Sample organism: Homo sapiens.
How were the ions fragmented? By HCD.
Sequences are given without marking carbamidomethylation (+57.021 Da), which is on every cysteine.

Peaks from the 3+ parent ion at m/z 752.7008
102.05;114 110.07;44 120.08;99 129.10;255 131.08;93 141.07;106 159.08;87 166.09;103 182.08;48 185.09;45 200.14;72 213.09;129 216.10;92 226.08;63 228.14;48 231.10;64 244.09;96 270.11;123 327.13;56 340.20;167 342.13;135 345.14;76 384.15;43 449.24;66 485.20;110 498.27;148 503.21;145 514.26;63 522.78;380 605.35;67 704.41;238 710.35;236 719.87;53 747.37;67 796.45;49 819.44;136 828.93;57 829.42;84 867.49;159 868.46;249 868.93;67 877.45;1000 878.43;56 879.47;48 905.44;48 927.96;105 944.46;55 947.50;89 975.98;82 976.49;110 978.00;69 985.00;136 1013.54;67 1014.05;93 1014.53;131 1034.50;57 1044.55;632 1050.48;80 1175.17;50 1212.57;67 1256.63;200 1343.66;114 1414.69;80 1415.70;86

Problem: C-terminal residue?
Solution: F, that is, phenylalanine.

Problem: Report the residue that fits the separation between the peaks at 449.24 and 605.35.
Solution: Subtraction gives 156.11, which matches the residue mass of arginine (R) (156.10).

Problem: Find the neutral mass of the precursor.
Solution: (m/z − 1.00728) × 3 = 2255.081 Da.

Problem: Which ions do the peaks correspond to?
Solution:
- imm E, 102.05
- imm F, 120.08
- a2, 131.08
- b2-H2O, 141.07
- b2, 159.08
- y1, 166.09
- internal SP, 185.09
- internal KA, 200.14
- internal PD, 213.09
- internal NT, 216.10
- internal EN-H2O, 226.08
- internal TE, 231.10
- internal EN, 244.09
- b3-H2O, 270.11
- internal TEN-H2O, 327.13
- internal PGGK, 340.20
- internal TEN, 345.14
- b4-H2O, 384.15
- y4, 449.24
- b5-H2O, 485.20
- internal PGGKAS, 498.27
- b5, 503.21
- y9-NH3++, 514.26
- y9++, 522.78
- y5, 605.35
- y6, 704.41
- y7, 819.44
- y16++, 828.93
- y16++ isotope, 829.42
- y17-NH3++, 868.93
- y17++, 877.45
- y18++, 927.96
- b19-NH3++, 944.46
- y8, 947.50
- y19-H2O++, 975.98
- y19-NH3++, 976.49
- y19++, 985.00
- y9, 1044.55
- y11, 1256.63
- y12, 1343.66
- y13, 1414.69
- y13 isotope, 1415.70

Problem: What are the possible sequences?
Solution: GTENTPGGKASPDPQDVRPSVF
Probability correct: 0.99
Next best: n/a

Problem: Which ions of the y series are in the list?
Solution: y1, y4, y5, y6, y7, y8, y9, y11, y12, y13, y16, y17, y18 and y19.

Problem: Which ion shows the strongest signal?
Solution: Ion: y17++. m/z: 877.45. Corresponds to the last 17 residues (PGGKASPDPQDVRPSVF), charge 2+.

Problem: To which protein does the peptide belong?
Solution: Solute carrier organic anion transporter family member 2B1 (SLCO2B1, O94956), residues 24 to 45.